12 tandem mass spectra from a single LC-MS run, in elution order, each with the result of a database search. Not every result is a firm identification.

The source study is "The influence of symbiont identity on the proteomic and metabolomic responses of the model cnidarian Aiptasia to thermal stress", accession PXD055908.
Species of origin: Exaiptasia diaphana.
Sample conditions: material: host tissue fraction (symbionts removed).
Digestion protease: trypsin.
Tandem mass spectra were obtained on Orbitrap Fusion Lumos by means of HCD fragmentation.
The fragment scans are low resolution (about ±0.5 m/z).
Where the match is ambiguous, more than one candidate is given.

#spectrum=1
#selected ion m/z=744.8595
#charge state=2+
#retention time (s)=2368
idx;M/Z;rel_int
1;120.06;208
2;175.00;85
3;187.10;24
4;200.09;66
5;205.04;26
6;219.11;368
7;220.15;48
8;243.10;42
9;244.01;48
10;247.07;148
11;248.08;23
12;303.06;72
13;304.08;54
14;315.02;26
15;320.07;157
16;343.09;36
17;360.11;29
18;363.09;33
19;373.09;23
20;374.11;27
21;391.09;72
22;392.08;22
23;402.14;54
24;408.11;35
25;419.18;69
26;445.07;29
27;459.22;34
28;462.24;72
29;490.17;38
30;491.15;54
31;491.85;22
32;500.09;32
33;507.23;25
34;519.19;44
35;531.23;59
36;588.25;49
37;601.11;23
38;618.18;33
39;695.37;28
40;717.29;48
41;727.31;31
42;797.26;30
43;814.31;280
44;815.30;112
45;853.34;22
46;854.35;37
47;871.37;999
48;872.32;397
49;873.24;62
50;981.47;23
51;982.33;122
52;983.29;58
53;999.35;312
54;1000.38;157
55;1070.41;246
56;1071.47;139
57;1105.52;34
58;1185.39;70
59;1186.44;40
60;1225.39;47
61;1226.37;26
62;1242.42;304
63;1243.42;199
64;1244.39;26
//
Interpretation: VFGDAQGPE[Carbamidomethyl]EVQR
Estimated confidence: 35%
Could also be: VFGDAQGPEE[Carbamidomethyl]VQR - 35%; anything else - 30%
These differ only in where the modification sits.
Observed mass: 1487.704 Da
Fragment matches (first sequence): 120.06 = immonium F, 175.00 = y1, 219.11 = a2, 247.07 = b2, 303.06 = y2, 304.08 = b3, 391.09 = a4, 402.14 = y3, 419.18 = b4, 490.17 = b5, 531.23 = y4, 601.11 = b6-NH3, 618.18 = b6, 695.37 = y12++, 717.29 = y5, 797.26 = y6-NH3, 814.31 = y6, 815.30 = y6 isotope, 853.34 = y7-H2O, 854.35 = y7-NH3, 871.37 = y7, 872.32 = y7 isotope, 981.47 = y8-H2O, 982.33 = y8-NH3, 983.29 = y8-NH3 isotope, 999.35 = y8, 1000.38 = y8 isotope, 1070.41 = y9, 1071.47 = y9 isotope, 1185.39 = y10, 1186.44 = b11, 1225.39 = y11-NH3, 1226.37 = y11-NH3 isotope, 1242.42 = y11, 1243.42 = y11 isotope

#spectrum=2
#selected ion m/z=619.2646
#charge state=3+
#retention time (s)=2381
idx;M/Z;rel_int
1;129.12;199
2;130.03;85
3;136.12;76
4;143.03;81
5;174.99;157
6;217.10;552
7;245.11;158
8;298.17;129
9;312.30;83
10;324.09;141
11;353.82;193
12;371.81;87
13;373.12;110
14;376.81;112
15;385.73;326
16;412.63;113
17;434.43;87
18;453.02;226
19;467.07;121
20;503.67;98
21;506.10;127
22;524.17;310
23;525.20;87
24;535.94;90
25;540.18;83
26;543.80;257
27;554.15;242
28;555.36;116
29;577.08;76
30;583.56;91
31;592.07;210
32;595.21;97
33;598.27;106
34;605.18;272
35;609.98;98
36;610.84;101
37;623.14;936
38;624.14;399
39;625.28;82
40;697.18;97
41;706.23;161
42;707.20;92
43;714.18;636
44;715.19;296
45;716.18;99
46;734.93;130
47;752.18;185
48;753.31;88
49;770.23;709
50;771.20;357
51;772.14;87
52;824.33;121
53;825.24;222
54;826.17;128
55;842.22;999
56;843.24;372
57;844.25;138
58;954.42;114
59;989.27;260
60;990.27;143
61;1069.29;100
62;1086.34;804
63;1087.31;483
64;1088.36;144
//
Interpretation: EH[Carbamidomethyl]EAVM[Oxidation]PFQC[Carbamidomethyl]SYER
Estimated confidence: 55%
Could also be: E[Carbamidomethyl]HEAVM[Oxidation]PFQC[Carbamidomethyl]SYER - 15%; anything else - 30%
These differ only in where the modification sits.
Observed mass: 1854.772 Da
Fragment matches (first sequence): 136.12 = immonium Y, 174.99 = y1, 312.30 = b5++, 324.09 = b2, 385.73 = b6++, 453.02 = b3, 467.07 = y3, 506.10 = b4-H2O, 524.17 = b4, 525.20 = b4 isotope, 543.80 = y8++, 554.15 = y4, 595.21 = a5, 605.18 = b5-H2O, 623.14 = b5, 624.14 = b5 isotope, 697.18 = y5-NH3, 714.18 = y5, 715.19 = y5 isotope, 752.18 = b6-H2O, 753.31 = b6-H2O isotope, 770.23 = b6, 771.20 = b6 isotope, 825.24 = y6-NH3, 826.17 = y6-NH3 isotope, 842.22 = y6, 843.24 = y6 isotope, 989.27 = y7, 990.27 = y7 isotope, 1069.29 = y8-NH3, 1086.34 = y8, 1087.31 = y8 isotope

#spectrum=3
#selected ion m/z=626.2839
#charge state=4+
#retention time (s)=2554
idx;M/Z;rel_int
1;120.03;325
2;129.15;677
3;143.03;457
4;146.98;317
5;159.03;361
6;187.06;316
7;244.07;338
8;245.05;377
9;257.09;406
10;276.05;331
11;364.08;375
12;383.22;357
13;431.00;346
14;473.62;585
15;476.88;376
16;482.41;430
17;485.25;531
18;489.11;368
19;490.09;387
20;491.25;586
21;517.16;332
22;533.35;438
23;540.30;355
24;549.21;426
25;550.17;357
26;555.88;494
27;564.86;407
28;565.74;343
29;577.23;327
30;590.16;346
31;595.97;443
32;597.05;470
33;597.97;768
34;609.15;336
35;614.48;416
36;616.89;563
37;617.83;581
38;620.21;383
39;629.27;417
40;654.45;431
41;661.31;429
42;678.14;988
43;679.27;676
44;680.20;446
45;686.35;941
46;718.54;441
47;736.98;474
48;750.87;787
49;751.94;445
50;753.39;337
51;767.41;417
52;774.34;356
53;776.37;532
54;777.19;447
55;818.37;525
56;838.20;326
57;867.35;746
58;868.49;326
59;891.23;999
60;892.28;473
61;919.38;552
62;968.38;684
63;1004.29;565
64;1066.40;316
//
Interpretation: KKFE[Carbamidomethyl]SDC[Carbamidomethyl]IELENNC[Carbamidomethyl]ENLM[Oxidation]R
Estimated confidence: 30%
Could also be: KKFESDC[Carbamidomethyl]IE[Carbamidomethyl]LENNC[Carbamidomethyl]ENLM[Oxidation]R - 15%; KKFESD[Carbamidomethyl]C[Carbamidomethyl]IELENNC[Carbamidomethyl]ENLM[Oxidation]R - 15%; KKFESDC[Carbamidomethyl]IELE[Carbamidomethyl]NNC[Carbamidomethyl]ENLM[Oxidation]R - 5%; anything else - 35%
These differ only in where the modification sits.
Observed mass: 2501.106 Da
Fragment matches (first sequence): 120.03 = immonium F, 257.09 = b2, 476.88 = b7++ or y7++, 549.21 = y4, 597.97 = b9++, 654.45 = b10++, 678.14 = y5, 838.20 = y6, 1066.40 = y8

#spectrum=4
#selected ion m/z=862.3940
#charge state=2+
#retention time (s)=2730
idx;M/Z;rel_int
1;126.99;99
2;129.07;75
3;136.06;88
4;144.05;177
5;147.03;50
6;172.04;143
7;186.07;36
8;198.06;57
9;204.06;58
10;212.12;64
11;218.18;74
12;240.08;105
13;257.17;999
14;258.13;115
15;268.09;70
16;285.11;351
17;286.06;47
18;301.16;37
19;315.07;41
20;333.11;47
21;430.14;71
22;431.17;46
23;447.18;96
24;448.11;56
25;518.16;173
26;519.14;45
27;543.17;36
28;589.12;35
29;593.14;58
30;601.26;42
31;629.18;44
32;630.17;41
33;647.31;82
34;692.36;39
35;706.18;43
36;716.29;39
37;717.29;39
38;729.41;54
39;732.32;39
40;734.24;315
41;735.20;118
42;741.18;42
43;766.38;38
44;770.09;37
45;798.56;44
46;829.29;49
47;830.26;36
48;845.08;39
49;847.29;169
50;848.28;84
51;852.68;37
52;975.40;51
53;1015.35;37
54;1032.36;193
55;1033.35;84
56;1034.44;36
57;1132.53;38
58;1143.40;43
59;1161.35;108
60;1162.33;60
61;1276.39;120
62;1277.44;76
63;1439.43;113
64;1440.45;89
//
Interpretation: [Carbamidomethyl]-NIYDEGQISEANDAK
Estimated confidence: 80%
Could also be: anything else - 20%
Observed mass: 1722.773 Da
Fragment matches: 129.07 = y1-H2O, 136.06 = immonium Y, 144.05 = a1, 147.03 = y1, 172.04 = b1, 218.18 = y2, 257.17 = a2, 268.09 = b2-NH3, 285.11 = b2, 315.07 = y3-H2O, 333.11 = y3, 447.18 = y4, 448.11 = b3, 518.16 = y5, 519.14 = y5 isotope, 629.18 = y6-H2O, 647.31 = y6, 716.29 = y7-H2O, 717.29 = y7-NH3, 732.32 = b6-NH3, 734.24 = y7, 735.20 = y7 isotope, 829.29 = y8-H2O, 847.29 = y8, 848.28 = y8 isotope, 975.40 = y9, 1015.35 = y10-NH3, 1032.36 = y10, 1033.35 = y10 isotope, 1143.40 = y11-H2O, 1161.35 = y11, 1162.33 = y11 isotope, 1276.39 = y12, 1277.44 = b11, 1439.43 = y13, 1440.45 = y13 isotope

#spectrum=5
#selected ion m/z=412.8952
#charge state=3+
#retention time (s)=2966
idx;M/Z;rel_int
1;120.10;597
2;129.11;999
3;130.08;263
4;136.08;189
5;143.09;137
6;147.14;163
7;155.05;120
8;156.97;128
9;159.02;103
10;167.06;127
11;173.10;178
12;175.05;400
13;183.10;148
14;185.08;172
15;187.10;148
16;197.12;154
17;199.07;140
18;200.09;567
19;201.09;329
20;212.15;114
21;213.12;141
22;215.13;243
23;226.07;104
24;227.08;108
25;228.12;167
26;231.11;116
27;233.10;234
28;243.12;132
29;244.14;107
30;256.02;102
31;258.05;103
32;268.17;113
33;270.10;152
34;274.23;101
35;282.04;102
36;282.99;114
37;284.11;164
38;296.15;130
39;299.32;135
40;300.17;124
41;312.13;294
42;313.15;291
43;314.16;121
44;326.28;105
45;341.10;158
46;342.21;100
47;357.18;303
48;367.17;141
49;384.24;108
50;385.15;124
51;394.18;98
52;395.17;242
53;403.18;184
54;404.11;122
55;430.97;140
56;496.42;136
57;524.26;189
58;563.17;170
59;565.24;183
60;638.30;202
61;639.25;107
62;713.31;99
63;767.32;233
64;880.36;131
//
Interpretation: [Carbamidomethyl]-VAELENLVHR
Estimated confidence: 60%
Could also be: VAE[Carbamidomethyl]LENLVHR - 5%; anything else - 35%
These differ only in where the modification sits.
Observed mass: 1235.664 Da
Fragment matches (first sequence): 129.11 = a1, 175.05 = y1, 200.09 = a2, 228.12 = b2, 312.13 = y2, 357.18 = b6++ or b3, 384.24 = y6++, 394.18 = y3-NH3, 524.26 = y4, 638.30 = y5, 639.25 = y5 isotope, 713.31 = b6, 767.32 = y6, 880.36 = y7

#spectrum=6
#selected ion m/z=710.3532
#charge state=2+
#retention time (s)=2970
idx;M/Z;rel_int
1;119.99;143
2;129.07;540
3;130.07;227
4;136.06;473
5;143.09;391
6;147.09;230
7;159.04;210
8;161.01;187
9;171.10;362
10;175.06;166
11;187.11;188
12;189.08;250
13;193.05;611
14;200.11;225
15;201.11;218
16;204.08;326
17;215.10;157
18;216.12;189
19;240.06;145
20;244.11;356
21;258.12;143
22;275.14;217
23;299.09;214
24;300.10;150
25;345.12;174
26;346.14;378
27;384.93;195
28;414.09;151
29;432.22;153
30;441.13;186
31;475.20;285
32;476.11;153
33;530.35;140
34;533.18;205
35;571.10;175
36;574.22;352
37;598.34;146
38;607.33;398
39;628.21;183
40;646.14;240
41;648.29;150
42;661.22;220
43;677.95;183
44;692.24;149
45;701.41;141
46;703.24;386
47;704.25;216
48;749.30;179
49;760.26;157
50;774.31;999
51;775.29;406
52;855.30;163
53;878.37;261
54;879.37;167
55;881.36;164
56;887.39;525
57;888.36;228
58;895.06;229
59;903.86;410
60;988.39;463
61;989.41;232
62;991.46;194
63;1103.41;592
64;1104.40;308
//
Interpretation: unknown
Observed mass: 1418.692 Da

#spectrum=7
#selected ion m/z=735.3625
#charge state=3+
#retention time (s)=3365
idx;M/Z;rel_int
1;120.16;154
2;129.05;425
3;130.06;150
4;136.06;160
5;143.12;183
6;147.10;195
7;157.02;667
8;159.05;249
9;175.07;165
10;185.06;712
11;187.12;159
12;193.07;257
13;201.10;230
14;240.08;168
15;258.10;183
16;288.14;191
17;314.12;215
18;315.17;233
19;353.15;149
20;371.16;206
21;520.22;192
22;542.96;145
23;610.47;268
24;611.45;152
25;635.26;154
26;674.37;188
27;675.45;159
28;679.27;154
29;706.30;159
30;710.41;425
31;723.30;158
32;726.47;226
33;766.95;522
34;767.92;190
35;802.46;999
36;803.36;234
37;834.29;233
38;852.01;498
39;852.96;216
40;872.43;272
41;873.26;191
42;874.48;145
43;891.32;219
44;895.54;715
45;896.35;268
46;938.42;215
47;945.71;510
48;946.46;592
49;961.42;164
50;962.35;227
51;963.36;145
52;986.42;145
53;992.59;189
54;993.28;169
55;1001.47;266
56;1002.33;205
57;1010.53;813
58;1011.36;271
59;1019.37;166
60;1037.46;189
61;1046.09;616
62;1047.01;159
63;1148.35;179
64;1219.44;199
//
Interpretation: LAETSVALAEAE[Carbamidomethyl]KQADESER
Estimated confidence: 50%
Could also be: LAETSVALAEAEK[Carbamidomethyl]QADESER - 10%; anything else - 40%
These differ only in where the modification sits.
Observed mass: 2203.066 Da
Fragment matches (first sequence): 157.02 = a2 or y1-H2O, 175.07 = y1, 185.06 = b2, 314.12 = b3, 520.22 = y4, 610.47 = y10++, 635.26 = y5, 706.30 = y6, 710.41 = y12++, 766.95 = y13++, 802.46 = y14++, 834.29 = y7, 852.01 = y15++, 895.54 = y16++, 945.71 = y17++, 962.35 = y8, 963.36 = y8 isotope, 1010.53 = y18++, 1046.09 = y19++, 1148.35 = y9, 1219.44 = y10

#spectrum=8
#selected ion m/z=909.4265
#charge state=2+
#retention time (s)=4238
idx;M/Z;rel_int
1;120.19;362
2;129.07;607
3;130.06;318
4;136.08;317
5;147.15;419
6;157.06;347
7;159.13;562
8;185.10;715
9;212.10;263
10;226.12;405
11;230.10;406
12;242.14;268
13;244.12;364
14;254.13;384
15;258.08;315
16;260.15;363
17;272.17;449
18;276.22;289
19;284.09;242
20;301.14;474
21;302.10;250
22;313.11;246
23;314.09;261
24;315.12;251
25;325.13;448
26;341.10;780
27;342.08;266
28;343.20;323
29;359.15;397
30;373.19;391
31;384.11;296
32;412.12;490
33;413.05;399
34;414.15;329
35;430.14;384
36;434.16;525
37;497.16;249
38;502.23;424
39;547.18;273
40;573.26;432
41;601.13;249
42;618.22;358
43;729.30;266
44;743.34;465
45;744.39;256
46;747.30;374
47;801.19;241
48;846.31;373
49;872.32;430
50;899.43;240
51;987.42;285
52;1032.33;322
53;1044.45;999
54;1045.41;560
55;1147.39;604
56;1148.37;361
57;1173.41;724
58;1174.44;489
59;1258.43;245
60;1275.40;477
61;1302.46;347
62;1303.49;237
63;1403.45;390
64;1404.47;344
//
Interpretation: ENDALQDE[Carbamidomethyl]VEALSAEK
Estimated confidence: 60%
Could also be: ENDALQD[Carbamidomethyl]EVEALSAEK - 15%; anything else - 25%
These differ only in where the modification sits.
Observed mass: 1816.838 Da
Fragment matches (first sequence): 129.07 = y1-H2O, 147.15 = y1, 226.12 = b2-H2O, 244.12 = b2, 276.22 = y2, 341.10 = b3-H2O, 359.15 = b3, 412.12 = b4-H2O, 430.14 = b4, 434.16 = y4, 547.18 = y5, 601.13 = y6-NH3, 618.22 = y6, 729.30 = y7-H2O, 747.30 = y7, 846.31 = y8, 1032.33 = y9, 1147.39 = y10, 1148.37 = y10 isotope, 1258.43 = y11-NH3, 1275.40 = y11

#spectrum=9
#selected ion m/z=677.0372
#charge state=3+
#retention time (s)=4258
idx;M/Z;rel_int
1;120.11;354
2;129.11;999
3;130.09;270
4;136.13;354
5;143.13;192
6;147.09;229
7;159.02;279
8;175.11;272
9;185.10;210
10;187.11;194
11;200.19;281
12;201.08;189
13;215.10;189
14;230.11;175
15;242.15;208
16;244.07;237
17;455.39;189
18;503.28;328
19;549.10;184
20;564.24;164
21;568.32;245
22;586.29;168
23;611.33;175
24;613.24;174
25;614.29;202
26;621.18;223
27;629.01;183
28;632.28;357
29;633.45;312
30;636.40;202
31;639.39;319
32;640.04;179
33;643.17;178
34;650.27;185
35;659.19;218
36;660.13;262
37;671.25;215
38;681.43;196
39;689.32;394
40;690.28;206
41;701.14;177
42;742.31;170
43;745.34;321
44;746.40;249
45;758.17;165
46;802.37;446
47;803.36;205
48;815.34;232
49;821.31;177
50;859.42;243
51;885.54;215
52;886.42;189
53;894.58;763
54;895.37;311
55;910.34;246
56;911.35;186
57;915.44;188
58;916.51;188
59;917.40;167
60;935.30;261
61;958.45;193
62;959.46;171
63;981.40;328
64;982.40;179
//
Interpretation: LKGTNDELNELLE[Carbamidomethyl]SLKR
Estimated confidence: 60%
Could also be: LKGTNDELNE[Carbamidomethyl]LLESLKR - 10%; anything else - 30%
These differ only in where the modification sits.
Observed mass: 2028.090 Da
Fragment matches (first sequence): 175.11 = y1, 242.15 = b2, 503.28 = y4, 611.33 = b6-H2O, 614.29 = b11++, 636.40 = y10++, 639.39 = y16+++, 689.32 = y5, 690.28 = y5 isotope, 701.14 = y11++, 758.17 = b7 or y12++, 802.37 = y6, 803.36 = y6 isotope, 815.34 = y13++, 894.58 = y15++, 915.44 = y7, 958.45 = y16++

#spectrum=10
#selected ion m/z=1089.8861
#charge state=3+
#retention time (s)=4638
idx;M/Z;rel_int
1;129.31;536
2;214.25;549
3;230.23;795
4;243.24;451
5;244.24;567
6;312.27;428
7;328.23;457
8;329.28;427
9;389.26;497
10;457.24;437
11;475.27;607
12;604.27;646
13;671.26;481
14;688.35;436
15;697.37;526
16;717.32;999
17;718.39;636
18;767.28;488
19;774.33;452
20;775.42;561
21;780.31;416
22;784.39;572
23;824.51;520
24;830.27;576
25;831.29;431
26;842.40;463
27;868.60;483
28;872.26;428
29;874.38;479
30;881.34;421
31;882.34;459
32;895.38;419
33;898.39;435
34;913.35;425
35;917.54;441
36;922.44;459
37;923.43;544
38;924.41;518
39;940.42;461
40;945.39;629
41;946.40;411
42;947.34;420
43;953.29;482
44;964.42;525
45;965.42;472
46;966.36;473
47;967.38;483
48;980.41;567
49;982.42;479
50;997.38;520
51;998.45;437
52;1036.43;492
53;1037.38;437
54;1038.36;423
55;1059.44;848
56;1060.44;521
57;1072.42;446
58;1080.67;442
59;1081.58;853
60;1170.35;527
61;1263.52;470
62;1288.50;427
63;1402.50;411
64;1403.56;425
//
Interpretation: [Carbamidomethyl]-QLEDKINVLENNVGELNTQNDILEEQAK
Estimated confidence: 10%
Could also be: QLE[Carbamidomethyl]DKINVLENNVGELNTQNDILEEQAK - 10%; QLED[Carbamidomethyl]KINVLENNVGELNTQNDILEEQAK - 10%; anything else - 70%
These differ only in where the modification sits.
Observed mass: 3266.636 Da
Fragment matches (first sequence): 475.27 = y4, 604.27 = y5, 671.26 = b5, 717.32 = y6, 784.39 = b6, 830.27 = y7, 898.39 = b7, 945.39 = y8, 946.40 = y8 isotope, 997.38 = b8, 1059.44 = y9, 1060.44 = y9 isotope, 1288.50 = y11, 1402.50 = y12, 1403.56 = y12 isotope

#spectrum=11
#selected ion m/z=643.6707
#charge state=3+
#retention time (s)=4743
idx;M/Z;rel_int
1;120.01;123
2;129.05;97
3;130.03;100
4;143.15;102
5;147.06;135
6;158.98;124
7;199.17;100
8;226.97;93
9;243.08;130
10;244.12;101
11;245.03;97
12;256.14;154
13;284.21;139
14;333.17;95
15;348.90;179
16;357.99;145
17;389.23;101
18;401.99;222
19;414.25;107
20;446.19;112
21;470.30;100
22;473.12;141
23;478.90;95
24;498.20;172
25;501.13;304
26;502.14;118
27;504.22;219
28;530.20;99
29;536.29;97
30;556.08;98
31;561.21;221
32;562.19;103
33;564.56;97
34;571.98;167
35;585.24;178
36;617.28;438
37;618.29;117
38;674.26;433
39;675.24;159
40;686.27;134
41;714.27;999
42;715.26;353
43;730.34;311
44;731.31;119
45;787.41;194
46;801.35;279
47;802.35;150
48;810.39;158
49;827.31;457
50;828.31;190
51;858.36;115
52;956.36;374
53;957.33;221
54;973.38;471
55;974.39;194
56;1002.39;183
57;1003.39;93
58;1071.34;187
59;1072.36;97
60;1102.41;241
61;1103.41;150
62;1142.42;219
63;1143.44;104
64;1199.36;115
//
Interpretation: no reliable match
Observed mass: 1927.990 Da

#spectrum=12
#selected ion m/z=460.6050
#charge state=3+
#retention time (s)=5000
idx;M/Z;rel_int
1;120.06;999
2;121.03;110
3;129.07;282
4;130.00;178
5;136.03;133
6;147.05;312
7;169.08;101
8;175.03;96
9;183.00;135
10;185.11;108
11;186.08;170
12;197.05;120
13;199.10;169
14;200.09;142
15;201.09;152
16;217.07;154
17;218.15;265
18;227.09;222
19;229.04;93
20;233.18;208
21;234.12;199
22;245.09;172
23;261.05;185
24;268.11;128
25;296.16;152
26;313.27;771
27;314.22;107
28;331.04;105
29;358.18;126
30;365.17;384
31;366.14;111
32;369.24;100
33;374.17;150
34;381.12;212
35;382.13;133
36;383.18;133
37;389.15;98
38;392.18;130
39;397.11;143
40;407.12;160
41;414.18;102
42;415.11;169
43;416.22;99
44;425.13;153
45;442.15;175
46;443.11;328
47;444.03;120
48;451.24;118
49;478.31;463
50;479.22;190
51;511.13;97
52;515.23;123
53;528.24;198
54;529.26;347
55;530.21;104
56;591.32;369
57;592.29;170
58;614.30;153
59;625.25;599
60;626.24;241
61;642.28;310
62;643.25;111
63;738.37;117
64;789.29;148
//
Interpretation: [Carbamidomethyl]-KVEDLFLLFAK
Estimated confidence: 70%
Could also be: anything else - 30%
Observed mass: 1378.793 Da
Fragment matches: 120.06 = immonium F, 129.07 = y1-H2O, 147.05 = y1, 186.08 = b1, 201.09 = y2-NH3, 218.15 = y2, 268.11 = b2-NH3, 296.16 = y5++, 365.17 = y3, 366.14 = y3 isotope, 414.18 = b3, 478.31 = y4, 479.22 = y4 isotope, 529.26 = b4, 530.21 = b4 isotope, 591.32 = y5, 592.29 = y5 isotope, 642.28 = b5, 643.25 = b5 isotope, 738.37 = y6, 789.29 = b6